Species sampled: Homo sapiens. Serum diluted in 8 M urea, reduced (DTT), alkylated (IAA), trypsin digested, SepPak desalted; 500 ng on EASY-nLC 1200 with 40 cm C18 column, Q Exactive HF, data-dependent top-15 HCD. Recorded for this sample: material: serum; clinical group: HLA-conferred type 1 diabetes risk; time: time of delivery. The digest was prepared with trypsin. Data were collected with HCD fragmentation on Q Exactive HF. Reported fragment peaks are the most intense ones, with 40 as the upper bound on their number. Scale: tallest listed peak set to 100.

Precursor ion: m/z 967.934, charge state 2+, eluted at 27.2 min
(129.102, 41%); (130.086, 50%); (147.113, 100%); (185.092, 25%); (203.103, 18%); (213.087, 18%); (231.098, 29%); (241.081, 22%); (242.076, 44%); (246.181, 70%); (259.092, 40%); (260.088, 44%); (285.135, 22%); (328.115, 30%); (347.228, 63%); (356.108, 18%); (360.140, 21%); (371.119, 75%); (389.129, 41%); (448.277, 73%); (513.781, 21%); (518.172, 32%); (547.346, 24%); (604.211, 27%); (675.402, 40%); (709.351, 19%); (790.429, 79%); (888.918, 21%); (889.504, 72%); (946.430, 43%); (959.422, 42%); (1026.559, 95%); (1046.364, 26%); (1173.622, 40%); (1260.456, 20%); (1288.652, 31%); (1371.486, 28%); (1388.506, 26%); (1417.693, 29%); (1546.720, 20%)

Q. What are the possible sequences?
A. (+43.01)-DTEEEDFHVDQVTTVK, probability 0.85

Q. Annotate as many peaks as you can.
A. 147.113 [y1]; 1026.559 [y9]; 790.429 [y7]; 371.119 [b3-18]; 448.277 [y4]; 889.504 [y8]; 246.181 [y2]; 347.228 [y3]; 130.086 [y1-17]; 242.076 [b2-18]; 260.088 [b2]; 959.422 [parent-17^2]; 389.129 [b3]; 129.102 [y1-18]; 259.092 [int EE]; 675.402 [y6]; 1173.622 [y10]; 518.172 [b4]; 1288.652 [y11]; 231.098 [int TE]; 1417.693 [y12]; 1371.486 [b11-17]; 1046.364 [b8]; 185.092 [int TT-18]; 547.346 [y5]; 285.135 [int FH]; 241.081 [int EE-18]; 888.918 [y15^2]; 513.781 [y9^2]; 360.140 [int TEE]; 1260.456 [b10]; 709.351 [y12^2]; 213.087 [int TE-18]; 203.103 [int TT]

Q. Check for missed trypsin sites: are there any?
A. None.

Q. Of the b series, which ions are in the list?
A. b2, b3, b4, b8 and b10.

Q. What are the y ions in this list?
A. y1, y2, y3, y4, y5, y6, y7, y8, y9, y10, y11, y12 and y15.